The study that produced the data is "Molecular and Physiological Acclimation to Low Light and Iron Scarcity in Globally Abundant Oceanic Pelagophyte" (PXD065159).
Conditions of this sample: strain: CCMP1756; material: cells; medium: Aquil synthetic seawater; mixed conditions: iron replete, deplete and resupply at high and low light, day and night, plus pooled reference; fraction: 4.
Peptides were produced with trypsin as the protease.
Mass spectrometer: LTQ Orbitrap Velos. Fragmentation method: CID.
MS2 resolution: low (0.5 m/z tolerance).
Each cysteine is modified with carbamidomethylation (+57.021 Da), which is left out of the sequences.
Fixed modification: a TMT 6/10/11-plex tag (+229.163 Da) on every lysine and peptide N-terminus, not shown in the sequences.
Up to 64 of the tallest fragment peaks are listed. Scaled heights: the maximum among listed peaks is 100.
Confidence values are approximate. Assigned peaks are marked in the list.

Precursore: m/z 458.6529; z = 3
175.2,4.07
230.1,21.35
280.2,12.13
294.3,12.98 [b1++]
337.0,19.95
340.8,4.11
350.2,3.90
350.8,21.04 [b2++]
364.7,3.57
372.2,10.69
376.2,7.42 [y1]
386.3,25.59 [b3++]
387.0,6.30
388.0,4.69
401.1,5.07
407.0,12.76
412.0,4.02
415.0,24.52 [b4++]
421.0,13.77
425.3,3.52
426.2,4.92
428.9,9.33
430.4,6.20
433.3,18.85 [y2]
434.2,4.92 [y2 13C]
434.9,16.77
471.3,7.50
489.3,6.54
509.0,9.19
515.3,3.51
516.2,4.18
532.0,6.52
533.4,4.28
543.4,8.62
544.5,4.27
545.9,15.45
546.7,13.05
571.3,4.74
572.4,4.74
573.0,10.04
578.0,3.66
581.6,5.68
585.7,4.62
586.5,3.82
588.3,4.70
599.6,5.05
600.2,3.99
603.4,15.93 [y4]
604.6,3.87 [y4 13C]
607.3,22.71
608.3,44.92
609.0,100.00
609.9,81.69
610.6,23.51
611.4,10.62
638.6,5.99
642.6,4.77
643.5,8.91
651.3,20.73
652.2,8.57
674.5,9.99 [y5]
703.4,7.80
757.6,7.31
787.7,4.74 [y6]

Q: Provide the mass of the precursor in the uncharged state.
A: Using (m/z − 1.00728) × 3, the mass is 1372.937 Da.

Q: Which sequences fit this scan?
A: KLAGIGK
P(correct): 0.99

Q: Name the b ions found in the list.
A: b1, b2, b3 and b4.

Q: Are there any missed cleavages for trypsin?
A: Cleavage did not occur after K1; the total is 1.

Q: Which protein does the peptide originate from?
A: PARP-type domain-containing protein (PECAL_1P32230, A0A8J2WV09), residues 264 to 270.